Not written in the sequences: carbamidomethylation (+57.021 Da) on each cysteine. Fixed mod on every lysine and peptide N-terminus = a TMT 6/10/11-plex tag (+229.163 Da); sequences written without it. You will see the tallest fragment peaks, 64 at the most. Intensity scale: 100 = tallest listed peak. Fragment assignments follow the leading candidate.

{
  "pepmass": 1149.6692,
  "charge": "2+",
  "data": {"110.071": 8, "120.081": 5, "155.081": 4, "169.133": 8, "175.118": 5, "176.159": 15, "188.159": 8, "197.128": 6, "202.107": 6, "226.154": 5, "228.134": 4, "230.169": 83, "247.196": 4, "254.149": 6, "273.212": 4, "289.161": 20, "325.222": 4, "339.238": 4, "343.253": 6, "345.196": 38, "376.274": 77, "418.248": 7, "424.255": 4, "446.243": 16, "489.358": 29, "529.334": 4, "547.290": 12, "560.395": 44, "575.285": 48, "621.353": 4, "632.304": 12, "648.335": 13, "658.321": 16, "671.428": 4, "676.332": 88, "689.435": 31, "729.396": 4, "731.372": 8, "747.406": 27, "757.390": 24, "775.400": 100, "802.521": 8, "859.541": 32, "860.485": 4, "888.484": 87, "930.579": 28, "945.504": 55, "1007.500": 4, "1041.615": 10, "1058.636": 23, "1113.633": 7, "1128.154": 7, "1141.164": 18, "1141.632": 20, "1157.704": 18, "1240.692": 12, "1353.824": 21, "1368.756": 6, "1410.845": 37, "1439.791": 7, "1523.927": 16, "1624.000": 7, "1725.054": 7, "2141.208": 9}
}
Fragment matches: 376.27 y1, 489.36 y2, 560.40 y3, 689.44 y4, 802.52 y5, 859.54 y6, 930.58 y7, 1058.64 y8, 1157.70 y9, 1353.82 y11, 1410.85 y12, 1523.93 y13, 345.20 b1, 446.24 b2, 575.29 b3, 676.33 b4, 775.40 b5, 888.48 b6, 945.50 b7, 1141.63 b9, 1240.69 b10, 1368.76 b11, 1439.79 b12, 671.43 y4-H2O, 1041.62 y8-NH3, 658.32 b4-H2O, 757.39 b5-H2O, 418.25 a2, 547.29 a3, 648.34 a4, 747.41 a5, 860.49 a6, 1113.63 a9, 155.08 int GP, 169.13 int PV-CO, 197.13 int PV, 228.13 int VQ, 254.15 int GPV, 424.26 int PVVQ, 230.17 intact tag
Best match: DTETVLGPVVQAGIEALK
Chance of being right: 99%
Chemical formula: C97[13C]8H178N22[15N]2O32 | Calculated monoisotopic mass: 2297.3248 Da | Cleavages seen: 16 of 17 | Species: Nematostella vectensis

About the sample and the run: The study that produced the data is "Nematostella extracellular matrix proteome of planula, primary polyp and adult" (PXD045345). Sampled organism(s): Nematostella vectensis. Experimental condition: material: decellularized mesoglea (extracellular matrix). The sample was digested using trypsin. Instrument | Q Exactive.